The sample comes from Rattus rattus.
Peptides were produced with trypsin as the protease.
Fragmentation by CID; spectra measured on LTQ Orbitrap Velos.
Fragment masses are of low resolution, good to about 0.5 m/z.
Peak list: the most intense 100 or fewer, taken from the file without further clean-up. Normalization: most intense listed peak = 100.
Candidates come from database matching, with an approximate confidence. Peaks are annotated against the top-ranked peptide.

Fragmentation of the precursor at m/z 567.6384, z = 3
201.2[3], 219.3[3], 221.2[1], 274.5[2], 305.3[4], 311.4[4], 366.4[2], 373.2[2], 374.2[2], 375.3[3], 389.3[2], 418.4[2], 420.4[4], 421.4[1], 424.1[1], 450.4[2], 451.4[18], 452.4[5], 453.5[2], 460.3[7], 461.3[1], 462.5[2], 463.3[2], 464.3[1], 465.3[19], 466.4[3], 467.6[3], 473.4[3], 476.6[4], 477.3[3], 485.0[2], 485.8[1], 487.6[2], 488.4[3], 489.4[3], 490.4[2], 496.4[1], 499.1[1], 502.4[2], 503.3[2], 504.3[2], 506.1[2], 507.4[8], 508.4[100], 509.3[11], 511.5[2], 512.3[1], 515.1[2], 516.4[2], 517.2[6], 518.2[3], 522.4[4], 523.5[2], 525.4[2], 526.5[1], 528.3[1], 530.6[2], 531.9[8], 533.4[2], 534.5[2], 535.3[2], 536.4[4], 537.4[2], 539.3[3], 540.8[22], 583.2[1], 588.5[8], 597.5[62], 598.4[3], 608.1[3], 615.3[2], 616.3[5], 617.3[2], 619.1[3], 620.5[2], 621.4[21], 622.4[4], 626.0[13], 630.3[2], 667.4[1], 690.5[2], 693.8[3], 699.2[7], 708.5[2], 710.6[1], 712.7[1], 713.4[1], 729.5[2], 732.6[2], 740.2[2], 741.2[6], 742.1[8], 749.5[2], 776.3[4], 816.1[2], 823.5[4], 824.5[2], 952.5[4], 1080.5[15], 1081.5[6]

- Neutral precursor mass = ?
  The m/z less the proton mass (1.00728), all multiplied by 3, is 1699.893 Da.

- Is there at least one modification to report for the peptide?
  Yes, list an iTRAQ 8-plex tag on the N-terminus, carbamidomethylation on C1 and an iTRAQ 8-plex tag on K10.

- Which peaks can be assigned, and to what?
  375.3 [y4^2+], 451.4 [y1], 452.4 [y1 M+1], 465.3 [b1], 466.4 [b1 M+1], 508.4 [y2], 509.3 [y2 M+1], 536.4 [a2], 540.8 [y7^2+ or b7^2+], 597.5 [b8^2+], 621.4 [y3], 622.4 [y3 M+1], 626.0 [b9^2+], 708.5 [b4], 749.5 [y4], 823.5 [b5], 824.5 [b5 M+1], 952.5 [b6], 1080.5 [b7], 1081.5 [b7 M+1]

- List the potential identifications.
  {"[iTRAQ8plex]-C[Carbamidomethyl]VGSDEQLGK[iTRAQ8plex]": "99%"}

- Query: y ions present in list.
  y1, y2, y3 and y4.